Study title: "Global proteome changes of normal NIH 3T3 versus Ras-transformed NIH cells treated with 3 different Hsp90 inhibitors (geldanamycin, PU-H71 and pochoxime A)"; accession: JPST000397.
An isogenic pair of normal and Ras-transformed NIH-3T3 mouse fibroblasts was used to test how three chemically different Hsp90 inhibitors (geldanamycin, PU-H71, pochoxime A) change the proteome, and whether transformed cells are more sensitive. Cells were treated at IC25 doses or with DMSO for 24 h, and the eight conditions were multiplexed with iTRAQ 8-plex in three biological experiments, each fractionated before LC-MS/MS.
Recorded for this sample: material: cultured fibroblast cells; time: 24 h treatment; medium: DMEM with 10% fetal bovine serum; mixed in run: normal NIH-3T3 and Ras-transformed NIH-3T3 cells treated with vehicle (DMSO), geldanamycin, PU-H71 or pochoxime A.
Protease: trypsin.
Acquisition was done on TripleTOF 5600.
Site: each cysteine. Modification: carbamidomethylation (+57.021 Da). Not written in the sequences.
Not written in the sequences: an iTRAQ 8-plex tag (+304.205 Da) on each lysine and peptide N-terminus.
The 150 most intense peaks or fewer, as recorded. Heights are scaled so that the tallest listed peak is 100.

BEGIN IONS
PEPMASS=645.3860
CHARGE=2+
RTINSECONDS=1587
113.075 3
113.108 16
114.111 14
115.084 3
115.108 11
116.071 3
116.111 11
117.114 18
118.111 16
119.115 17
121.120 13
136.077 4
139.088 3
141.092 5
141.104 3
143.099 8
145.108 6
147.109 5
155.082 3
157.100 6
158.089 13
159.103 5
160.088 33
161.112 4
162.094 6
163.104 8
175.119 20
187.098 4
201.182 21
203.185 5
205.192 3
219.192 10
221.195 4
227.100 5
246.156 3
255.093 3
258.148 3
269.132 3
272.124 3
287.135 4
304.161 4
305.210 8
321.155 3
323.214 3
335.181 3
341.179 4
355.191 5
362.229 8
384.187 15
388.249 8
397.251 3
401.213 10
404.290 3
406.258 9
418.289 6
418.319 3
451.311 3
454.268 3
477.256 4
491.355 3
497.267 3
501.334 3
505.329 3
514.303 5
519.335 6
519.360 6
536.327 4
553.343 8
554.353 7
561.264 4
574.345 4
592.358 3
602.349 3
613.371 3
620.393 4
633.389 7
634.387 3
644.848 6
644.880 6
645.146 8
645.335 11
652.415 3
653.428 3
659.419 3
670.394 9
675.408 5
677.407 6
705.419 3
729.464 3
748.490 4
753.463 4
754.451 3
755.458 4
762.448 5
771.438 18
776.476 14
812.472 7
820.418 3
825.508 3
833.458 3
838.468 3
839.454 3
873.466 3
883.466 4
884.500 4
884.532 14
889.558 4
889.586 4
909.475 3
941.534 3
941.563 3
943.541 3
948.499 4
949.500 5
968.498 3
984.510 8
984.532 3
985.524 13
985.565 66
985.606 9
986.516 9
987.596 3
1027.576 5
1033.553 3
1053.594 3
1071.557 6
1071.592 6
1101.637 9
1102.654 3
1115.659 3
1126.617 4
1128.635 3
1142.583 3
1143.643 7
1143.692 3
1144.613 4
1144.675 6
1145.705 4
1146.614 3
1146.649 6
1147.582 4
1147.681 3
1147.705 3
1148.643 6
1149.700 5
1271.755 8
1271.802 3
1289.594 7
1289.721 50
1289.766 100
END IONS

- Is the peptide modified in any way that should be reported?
  No modification to report.

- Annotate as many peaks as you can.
  175.119 = y1; 304.161 = y2; 401.213 = y3; 514.303 = y4; 613.371 = y5; 670.394 = y6; 771.438 = y7; 884.532 = y8; 406.258 = b1; 519.335 = b2; 620.393 = b3; 677.407 = b4; 776.476 = b5; 889.558 = b6; 1115.659 = b8; 287.135 = y2-NH3; 384.187 = y3-NH3; 497.267 = y4-NH3; 501.334 = b2-H2O; 491.355 = a2; 748.490 = a5; 1289.766 = prec; 305.210 = cleaved tag; 113.108 = reporter ion; 114.111 = reporter ion; 115.108 = reporter ion; 116.111 = reporter ion; 117.114 = reporter ion; 118.111 = reporter ion; 119.115 = reporter ion; 121.120 = reporter ion

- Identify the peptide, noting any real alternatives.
  1) TLTGVLPER (confidence 0.99)

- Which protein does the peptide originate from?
  Ubiquitin-like domain-containing CTD phosphatase 1 (Ublcp1, Q8BGR9), residues 34 to 42.

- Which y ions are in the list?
  y1, y2, y3, y4, y5, y6, y7 and y8.

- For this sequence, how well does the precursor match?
  The m/z should be 645.3902 in theory, so the error is -6.4 ppm.

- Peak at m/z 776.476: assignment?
  The ion observed at m/z 776.476 is b5. It represents the first 5 residues (TLTGV), charge 1+.